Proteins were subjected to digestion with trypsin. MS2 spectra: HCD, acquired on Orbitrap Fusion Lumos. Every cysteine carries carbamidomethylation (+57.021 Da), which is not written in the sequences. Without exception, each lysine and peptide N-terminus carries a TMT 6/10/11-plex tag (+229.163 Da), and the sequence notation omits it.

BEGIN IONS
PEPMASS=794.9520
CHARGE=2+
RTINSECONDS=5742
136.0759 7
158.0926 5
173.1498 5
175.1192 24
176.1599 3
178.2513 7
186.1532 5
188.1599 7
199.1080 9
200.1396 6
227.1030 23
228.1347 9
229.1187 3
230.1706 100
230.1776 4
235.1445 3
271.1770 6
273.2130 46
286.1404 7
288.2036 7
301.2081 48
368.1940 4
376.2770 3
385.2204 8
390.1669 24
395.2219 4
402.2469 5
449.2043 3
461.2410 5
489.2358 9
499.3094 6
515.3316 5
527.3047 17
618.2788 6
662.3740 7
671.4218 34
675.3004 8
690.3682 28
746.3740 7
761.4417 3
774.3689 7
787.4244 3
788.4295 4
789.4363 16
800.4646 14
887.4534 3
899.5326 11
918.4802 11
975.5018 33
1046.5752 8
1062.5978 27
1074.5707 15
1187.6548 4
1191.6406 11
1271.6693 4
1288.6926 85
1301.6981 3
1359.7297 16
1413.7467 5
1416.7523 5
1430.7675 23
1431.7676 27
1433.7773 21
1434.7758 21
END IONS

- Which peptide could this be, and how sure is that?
  APEYVEGVINLR
Estimated probability: 99%

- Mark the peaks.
  imm Y	136.0759
y1-NH3	158.0926
y1	175.1192
internal PE-CO	199.1080
internal IN-CO	200.1396
internal PE	227.1030
internal IN	228.1347
internal VE	229.1187
intact tag	230.1706
y2-NH3	271.1770
a1	273.2130
internal VEG	286.1404
y2	288.2036
b1	301.2081
y3-NH3	385.2204
internal PEY	390.1669
y3	402.2469
internal YVEG	449.2043
internal PEYV	489.2358
a3	499.3094
y4	515.3316
b3	527.3047
internal PEYVE	618.2788
a4	662.3740
y6	671.4218
internal PEYVEG	675.3004
b4	690.3682
a5	761.4417
b5	789.4363
y7	800.4646
y8	899.5326
b6	918.4802
b7	975.5018
a8	1046.5752
y9	1062.5978
b8	1074.5707
b9	1187.6548
y10	1191.6406
y11-NH3	1271.6693
y11	1288.6926
b10	1301.6981

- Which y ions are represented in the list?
  y1, y2, y3, y4, y6, y7, y8, y9, y10 and y11.

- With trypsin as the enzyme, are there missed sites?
  Missed sites: 0.